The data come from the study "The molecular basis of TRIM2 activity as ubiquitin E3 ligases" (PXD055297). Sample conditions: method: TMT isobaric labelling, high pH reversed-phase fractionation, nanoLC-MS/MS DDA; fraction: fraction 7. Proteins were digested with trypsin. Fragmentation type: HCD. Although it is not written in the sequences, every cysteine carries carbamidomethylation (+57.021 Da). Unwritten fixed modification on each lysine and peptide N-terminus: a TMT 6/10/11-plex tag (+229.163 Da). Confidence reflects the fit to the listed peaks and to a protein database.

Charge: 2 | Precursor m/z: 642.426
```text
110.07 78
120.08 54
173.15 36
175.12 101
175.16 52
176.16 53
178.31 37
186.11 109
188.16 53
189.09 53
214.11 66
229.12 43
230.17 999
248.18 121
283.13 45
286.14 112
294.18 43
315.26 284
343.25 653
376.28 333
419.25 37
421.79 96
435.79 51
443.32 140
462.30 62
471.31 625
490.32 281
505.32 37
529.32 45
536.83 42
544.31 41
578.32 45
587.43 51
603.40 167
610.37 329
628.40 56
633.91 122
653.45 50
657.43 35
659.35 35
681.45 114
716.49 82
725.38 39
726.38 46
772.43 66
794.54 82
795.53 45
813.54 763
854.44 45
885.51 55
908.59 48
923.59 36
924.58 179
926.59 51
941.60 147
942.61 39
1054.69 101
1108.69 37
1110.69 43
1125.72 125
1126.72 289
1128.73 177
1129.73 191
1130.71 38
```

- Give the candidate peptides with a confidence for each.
  LQPLLNK (99%)

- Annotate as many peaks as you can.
  intact tag = 230.17 | a1 = 315.26 | b1 = 343.25 | y1 = 376.28 | a2 = 443.32 | b2 = 471.31 | y2 = 490.32 | y3 = 603.40 | precursor-17^2+ = 633.91 | b4 = 681.45 | y4 = 716.49 | b5 = 794.54 | y5 = 813.54 | b6 = 908.59 | y6-17 = 924.58 | y6 = 941.60